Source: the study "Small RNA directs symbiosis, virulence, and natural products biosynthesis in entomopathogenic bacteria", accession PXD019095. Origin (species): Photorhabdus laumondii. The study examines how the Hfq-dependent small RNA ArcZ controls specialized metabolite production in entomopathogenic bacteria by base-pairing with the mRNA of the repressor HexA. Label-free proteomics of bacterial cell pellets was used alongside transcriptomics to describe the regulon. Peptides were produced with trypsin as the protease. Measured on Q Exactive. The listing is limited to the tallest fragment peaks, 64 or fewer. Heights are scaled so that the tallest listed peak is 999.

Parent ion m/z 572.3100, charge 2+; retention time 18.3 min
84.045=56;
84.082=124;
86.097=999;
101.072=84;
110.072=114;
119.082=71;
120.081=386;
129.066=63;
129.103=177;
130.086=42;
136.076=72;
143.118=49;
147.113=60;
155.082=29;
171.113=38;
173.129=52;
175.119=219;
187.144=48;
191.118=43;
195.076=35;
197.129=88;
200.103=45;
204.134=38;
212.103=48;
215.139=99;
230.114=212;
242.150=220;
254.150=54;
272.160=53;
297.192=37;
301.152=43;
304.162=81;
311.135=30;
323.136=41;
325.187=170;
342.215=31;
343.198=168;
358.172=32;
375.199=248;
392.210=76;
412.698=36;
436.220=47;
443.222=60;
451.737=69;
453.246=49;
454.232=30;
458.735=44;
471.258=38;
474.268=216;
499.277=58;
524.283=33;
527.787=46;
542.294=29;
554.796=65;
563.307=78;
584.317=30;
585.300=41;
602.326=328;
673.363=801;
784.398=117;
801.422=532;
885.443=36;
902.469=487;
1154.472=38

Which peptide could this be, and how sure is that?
{"AGLTQAQVAER": "very high, 99%"}

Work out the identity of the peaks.
84.045 imm. E-H2O, 86.097 imm. L/I, 101.072 a2, 129.066 b2, 143.118 int. GL-CO, 171.113 int. GL, 175.119 y1, 187.144 int. LT-CO, 197.129 int. LT-H2O, 200.103 int. QA, 212.103 int. TQ-H2O, 215.139 int. LT, 230.114 int. TQ, 242.150 b3, 254.150 int. GLT-H2O, 272.160 int. GLT, 301.152 int. TQA, 304.162 y2, 325.187 b4-H2O, 343.198 b4, 358.172 y3-NH3, 375.199 y3, 392.210 y7-H2O++, 443.222 y8-NH3++, 451.737 y8++, 453.246 b5-H2O, 454.232 b5-NH3, 471.258 b5, 474.268 y4, 499.277 y9-H2O++, 524.283 b6-H2O, 527.787 y10-H2O++, 542.294 b6, 563.307 p-H2O++, 584.317 y5-H2O, 585.300 y5-NH3, 602.326 y5, 673.363 y6, 784.398 y7-NH3, 801.422 y7, 885.443 y8-NH3, 902.469 y8

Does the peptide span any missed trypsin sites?
Missed sites: 0.

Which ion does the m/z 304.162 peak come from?
Assignment for m/z 304.162: y2, i.e. the last 2 residues (ER), charge 1+.